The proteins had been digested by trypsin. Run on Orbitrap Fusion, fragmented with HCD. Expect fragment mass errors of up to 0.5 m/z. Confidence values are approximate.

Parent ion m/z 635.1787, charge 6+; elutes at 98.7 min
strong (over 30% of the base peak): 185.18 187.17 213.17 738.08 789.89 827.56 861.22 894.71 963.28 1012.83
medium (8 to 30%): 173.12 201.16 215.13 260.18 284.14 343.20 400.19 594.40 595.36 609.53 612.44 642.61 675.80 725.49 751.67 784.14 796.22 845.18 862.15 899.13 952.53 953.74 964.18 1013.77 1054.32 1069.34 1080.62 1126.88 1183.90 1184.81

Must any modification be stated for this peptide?
No, none to report.

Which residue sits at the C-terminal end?
K (lysine).

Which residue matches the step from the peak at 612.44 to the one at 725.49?
The step is 113.05; leucine or isoleucine (L/I) has residue mass 113.08 and matches it.

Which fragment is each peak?
185.18 (a2); 213.17 (b2); 260.18 (y2); 594.40 (b6-H2O); 609.53 (y9^2); 612.44 (b6); 725.49 (b7); 738.08 (y12^2); 751.67 (y19^3); 789.89 (y20^3); 827.56 (y21^3); 845.18 (y14^2); 861.22 (y22^3); 894.71 (y15^2); 952.53 (y7); 963.28 (y16^2); 1012.83 (y17^2); 1069.34 (y18^2); 1080.62 (y8); 1126.88 (y19^2); 1183.90 (y20^2)

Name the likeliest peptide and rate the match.
IVLATNIAETSITINDIVHVVDSGLHKEERYDLK
Confidence: very high
Alternatives: none close

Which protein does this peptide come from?
ATP-dependent RNA helicase DHX30 (DHX30, Q7L2E3), residues 727 to 760.

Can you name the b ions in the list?
b2, b6 and b7.

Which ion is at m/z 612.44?
Peak at m/z 612.44, assigned b6: the first 6 residues (IVLATN), charge 1+.